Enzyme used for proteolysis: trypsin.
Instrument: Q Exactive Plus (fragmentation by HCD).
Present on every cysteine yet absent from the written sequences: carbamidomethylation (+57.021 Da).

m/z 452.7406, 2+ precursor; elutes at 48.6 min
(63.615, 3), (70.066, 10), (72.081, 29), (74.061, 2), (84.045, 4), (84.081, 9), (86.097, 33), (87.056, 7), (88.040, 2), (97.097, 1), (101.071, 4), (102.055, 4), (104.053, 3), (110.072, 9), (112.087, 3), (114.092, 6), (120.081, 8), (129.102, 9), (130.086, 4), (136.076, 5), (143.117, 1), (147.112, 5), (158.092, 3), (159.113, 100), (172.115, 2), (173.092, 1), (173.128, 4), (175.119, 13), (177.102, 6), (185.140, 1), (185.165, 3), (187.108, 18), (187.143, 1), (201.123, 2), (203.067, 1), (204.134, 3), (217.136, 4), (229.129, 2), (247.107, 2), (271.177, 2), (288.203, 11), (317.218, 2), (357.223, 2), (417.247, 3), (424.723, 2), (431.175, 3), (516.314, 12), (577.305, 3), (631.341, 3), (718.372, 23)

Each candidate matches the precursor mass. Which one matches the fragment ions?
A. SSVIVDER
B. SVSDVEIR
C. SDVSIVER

B.

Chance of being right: 0.99
Annotation:
ion	m/z
y1	175.119
y2	288.203
y3	417.247
y4	516.314
y5	631.341
y6	718.372
b2	187.108
y1-17	158.092
y2-17	271.177
a2	159.113
internal SD	203.067
internal SDVE	431.175
immonium V	72.081
immonium E-18	84.045
immonium L/I	86.097
immonium D	88.040
immonium E	102.055
immonium R-17	112.087